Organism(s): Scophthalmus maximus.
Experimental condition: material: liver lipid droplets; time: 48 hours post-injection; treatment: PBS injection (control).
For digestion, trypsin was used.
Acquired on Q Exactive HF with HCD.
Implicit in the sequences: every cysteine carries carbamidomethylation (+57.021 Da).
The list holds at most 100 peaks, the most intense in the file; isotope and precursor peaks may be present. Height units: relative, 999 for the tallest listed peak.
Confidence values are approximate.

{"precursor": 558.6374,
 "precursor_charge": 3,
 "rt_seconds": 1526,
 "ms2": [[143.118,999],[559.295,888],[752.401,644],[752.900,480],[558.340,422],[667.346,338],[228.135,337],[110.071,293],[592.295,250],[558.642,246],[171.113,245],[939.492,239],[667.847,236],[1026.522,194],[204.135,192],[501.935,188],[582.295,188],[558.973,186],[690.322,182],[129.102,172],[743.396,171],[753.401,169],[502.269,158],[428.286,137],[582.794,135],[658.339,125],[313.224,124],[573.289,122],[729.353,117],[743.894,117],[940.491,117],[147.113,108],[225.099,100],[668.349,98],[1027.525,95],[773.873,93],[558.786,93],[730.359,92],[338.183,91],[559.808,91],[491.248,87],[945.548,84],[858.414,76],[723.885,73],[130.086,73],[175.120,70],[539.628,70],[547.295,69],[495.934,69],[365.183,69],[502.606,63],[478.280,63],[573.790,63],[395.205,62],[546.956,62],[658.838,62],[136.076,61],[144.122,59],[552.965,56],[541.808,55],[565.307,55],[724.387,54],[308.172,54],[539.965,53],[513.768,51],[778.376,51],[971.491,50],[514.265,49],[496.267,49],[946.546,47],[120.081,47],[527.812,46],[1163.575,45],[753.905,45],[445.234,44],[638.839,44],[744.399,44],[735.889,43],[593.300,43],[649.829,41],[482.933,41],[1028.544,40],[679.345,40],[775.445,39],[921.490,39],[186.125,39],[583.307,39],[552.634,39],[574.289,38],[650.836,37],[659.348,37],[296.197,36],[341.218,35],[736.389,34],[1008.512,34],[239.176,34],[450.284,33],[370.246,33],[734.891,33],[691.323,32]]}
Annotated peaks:
110.071	immonium H
129.102	y1-H2O+
130.086	y1-NH3+
143.118	a2+
144.122	a2+ iso1
147.113	y1+
171.113	b2+
186.125	y2-H2O+
204.135	y2+
225.099	int(HS)
228.135	b3+
308.172	int(GLH)
313.224	a4+
338.183	int(LHS)
341.218	b4+
365.183	y7++
395.205	int(GLHS)
491.248	y5+
501.935	y15+++
502.269	y15+++ iso1
502.606	y15+++ iso2
513.768	y10++
514.265	y10++ iso1
539.628	y16+++
539.965	y16+++ iso1
541.808	b11++
552.634	precursor-H2O+++
552.965	precursor-NH3+++
573.289	y11-H2O++
573.790	y11-H2O++ iso1
574.289	y11-H2O++ iso2
582.295	y11++
582.794	y11++ iso1
592.295	y6+
593.300	y6+ iso1
638.839	y12++
658.339	y13-H2O++
658.838	y13-H2O++ iso1
667.346	y13++
667.847	y13++ iso1
668.349	y13++ iso2
723.885	y14++
724.387	y14++ iso1
729.353	y7+
730.359	y7+ iso1
735.889	b15++
736.389	b15++ iso1
743.396	y15-H2O++
743.894	y15-H2O++ iso1
744.399	y15-H2O++ iso2
752.401	y15++
752.900	y15++ iso1
753.401	y15++ iso2
753.905	y15++ iso3
921.490	y9-H2O+
939.492	y9+
940.491	y9+ iso1
945.548	b10+
946.546	b10+ iso1
1008.512	y10-H2O+
1026.522	y10+
1027.525	y10+ iso1
1163.575	y11+
Potential peptides:
1. GLGLGLHSPLHTGTEGK (confidence 0.99)
Formula: C73H120N22O23; Monoisotopic mass: 1672.8897 Da; Precursor error: +0.4 ppm; Intensity explained: 70%; Cleavage: one end was not made by the enzyme; Residues whose order the peaks leave open: P9-L10, G13-E15